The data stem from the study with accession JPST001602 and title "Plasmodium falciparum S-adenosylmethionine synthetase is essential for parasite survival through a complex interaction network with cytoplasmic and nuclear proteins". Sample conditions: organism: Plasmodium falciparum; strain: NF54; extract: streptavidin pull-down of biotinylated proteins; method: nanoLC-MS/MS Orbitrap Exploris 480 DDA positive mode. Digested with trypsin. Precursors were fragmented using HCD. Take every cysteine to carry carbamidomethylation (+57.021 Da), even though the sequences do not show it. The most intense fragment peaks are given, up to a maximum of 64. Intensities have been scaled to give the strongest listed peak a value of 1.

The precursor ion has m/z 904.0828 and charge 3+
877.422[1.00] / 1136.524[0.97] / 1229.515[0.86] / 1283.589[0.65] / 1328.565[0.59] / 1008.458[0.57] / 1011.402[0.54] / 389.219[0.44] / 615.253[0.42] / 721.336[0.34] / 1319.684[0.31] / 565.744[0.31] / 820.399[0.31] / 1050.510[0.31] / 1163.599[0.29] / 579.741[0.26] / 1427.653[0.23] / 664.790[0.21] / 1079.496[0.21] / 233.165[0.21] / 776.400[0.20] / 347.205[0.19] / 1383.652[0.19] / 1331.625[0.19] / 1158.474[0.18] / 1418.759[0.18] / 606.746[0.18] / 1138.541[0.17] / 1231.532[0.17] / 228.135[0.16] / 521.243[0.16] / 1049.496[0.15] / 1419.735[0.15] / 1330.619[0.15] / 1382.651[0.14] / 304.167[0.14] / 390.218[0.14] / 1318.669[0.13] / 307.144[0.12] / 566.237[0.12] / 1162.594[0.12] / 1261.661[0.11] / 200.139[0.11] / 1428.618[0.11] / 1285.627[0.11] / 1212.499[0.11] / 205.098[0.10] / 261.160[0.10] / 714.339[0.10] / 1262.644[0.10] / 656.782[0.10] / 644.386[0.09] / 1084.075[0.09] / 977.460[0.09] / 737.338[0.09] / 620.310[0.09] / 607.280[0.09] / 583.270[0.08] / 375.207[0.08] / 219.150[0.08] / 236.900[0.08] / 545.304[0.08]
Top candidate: DVLDHSDDNFAVVFGAMGVNMETAR (prob. 0.99)
Mods: none; Formula: C115H176N32O40S2; Calculated mass: 2709.2163 Da; Precursor error: +3.8 ppm; Bond coverage: 13 of 24; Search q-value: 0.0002; Neutral mass: 2709.227 Da
Matched peaks: 205.10 internal FG, 304.17 internal VFG, 347.21 y3, 579.74 b10(2+), 606.75 b11-17(2+), 607.28 y5, 615.25 b11(2+), 664.79 b12(2+), 714.34 b13(2+), 721.34 y6, 820.40 y7, 877.42 y8, 1008.46 y9, 1011.40 b9, 1079.50 y10, 1136.52 y11, 1158.47 b10, 1212.50 b11-17, 1229.52 b11, 1283.59 y12, 1328.57 b12, 1382.65 y13, 1383.65 y13 isotope, 1427.65 b13